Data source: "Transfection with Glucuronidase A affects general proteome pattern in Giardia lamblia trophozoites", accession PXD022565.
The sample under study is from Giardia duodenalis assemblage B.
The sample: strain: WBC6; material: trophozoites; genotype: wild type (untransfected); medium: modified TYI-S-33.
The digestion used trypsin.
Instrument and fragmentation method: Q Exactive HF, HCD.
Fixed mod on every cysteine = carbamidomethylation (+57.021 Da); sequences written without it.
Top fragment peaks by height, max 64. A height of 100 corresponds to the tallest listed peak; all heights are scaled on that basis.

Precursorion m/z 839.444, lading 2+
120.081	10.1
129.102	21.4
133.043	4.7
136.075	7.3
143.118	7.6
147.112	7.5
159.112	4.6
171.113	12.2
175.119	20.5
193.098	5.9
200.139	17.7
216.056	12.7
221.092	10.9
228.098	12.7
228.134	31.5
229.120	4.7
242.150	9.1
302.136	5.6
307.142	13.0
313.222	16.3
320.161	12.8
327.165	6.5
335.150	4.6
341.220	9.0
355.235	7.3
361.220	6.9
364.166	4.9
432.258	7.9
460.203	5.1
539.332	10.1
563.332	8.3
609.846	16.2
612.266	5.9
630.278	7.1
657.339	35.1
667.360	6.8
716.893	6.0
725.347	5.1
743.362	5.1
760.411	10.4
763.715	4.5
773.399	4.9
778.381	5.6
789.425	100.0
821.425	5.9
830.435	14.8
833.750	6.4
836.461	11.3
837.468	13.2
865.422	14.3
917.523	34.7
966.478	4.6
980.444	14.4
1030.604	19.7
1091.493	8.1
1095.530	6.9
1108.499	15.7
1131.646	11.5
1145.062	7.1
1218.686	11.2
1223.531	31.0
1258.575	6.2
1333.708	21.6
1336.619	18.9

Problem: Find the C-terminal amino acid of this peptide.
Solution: The residue is arginine (R).

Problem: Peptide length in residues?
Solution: 16 amino acid residues.

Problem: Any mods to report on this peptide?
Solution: Negative.

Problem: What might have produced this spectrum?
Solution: ASSVDSTLKPEAVFAR (firm, 99%)

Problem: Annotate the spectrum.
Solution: 789.425 is y7, 917.523 is y8, 1333.708 is y12, 175.119 is y1, 1030.604 is y9, 609.846 is y11^2, 830.435 is p-H2O^2, 228.098 is b3-H2O, 171.113 is int. AV, 1131.646 is y10, 1218.686 is y11, 760.411 is y14^2, 120.081 is imm F, 563.332 is y5, 143.118 is int. AV-CO, 630.278 is b7-H2O, 667.360 is y12^2, 327.165 is b4-H2O, 716.893 is y13^2, 302.136 is int. SVD, 743.362 is b8-H2O, 460.203 is b5

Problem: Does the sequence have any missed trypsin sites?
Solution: Missed sites: 0.